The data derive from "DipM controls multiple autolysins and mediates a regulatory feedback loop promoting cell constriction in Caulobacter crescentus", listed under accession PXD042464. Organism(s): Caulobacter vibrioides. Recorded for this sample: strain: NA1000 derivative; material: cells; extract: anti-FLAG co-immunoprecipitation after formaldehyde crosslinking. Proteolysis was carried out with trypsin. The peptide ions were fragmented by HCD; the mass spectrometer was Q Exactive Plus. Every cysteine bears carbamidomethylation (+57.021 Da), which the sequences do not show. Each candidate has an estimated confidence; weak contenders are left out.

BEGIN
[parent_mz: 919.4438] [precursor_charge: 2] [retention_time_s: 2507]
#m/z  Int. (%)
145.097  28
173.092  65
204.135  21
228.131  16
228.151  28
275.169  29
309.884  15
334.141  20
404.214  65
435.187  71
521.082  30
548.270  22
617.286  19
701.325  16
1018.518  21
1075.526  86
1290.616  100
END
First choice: TAFDLSQGGESELVEAGK
Est. probability: 90%
Mods: none | Molecular formula: C78H124N20O31 | Precursor error: -0.6 ppm | Intensity explained: 78% | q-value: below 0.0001 | From protein: Parvulin-like PPIase (CCNA_01971, A0A0H3C975) | Position in protein: 444-461 | Order not shown by the fragments: T1-A2, F3-D4, S6-Q7, G8-V14, G17-K18
Matched peaks:
- 145.097: a2
- 173.092: b2
- 204.135: y2
- 275.169: y3
- 334.141: internal-AFD
- 404.214: y4
- 435.187: b4
- 548.270: b5
- 1075.526: y11
- 1290.616: y13